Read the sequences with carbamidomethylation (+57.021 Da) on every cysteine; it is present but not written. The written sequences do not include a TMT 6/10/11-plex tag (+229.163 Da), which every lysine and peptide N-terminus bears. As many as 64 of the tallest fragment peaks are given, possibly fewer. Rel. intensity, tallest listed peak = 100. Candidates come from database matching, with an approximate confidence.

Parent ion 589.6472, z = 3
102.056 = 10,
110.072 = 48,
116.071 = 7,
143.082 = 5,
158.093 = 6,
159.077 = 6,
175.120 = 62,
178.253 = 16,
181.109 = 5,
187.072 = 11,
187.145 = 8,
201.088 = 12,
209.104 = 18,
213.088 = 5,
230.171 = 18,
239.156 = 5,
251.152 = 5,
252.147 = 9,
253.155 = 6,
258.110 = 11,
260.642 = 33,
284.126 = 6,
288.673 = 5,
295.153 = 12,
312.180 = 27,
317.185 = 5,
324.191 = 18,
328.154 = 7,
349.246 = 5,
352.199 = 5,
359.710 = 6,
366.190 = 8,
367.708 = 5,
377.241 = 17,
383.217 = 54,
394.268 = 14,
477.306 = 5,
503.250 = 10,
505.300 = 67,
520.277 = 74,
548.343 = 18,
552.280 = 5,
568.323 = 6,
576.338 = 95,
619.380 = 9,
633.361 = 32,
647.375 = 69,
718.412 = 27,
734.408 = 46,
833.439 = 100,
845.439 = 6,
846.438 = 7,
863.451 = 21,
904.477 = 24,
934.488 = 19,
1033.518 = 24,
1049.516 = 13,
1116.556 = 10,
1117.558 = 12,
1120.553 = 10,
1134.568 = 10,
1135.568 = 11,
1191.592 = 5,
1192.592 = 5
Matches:
1) FQAAADAETLHAHR 99%
Modified residues: only the fixed ones
Formula: C74[13C]4H120N23[15N]O23
Precursor error: +7.6 ppm
Bonds covered: 13 of 13
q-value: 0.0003
Taxon: Desulfitobacterium hafniense
Residues the ladder does not order: none
Matched peaks:
y1 +R	175.12
y2 +H	312.18
y3 +A	383.22
y4 +H	520.28
y4++	260.64
y5 +L	633.36
y5++	317.19
y6 +T	734.41
y6++	367.71
y7 +E	863.45
y8 +A	934.49
y9 +D	1049.52
y10 +A	1120.55
y11 +A	1191.59
b1 +F	377.24
b2 +Q	505.30
b3 +A	576.34
b4 +A	647.38
b5 +A	718.41
b6 +D	833.44
b7 +A	904.48
b8 +E	1033.52
b9 +T	1134.57
y1-NH3	158.09
y2-NH3	295.15
y3-NH3	366.19
y4-NH3	503.25
y7-H2O	845.44
b9-H2O	1116.56
a1	349.25
a2	477.31
a3	548.34
a4	619.38
int AA	143.08
int AD-CO	159.08
int HA-CO	181.11
int AD	187.07
int AE	201.09
int HA	209.10
int LH	251.15
int AAD	258.11
int TLH	352.20
E immonium	102.06
H immonium	110.07
tag ion	230.17
b9-H2O iso1	1117.56
b9 iso1	1135.57
y11 iso1	1192.59

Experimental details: The specimen is from Desulfitobacterium hafniense DCB-2. The sample was digested using trypsin. The instrument was Orbitrap Fusion Lumos, and the fragmentation method was HCD.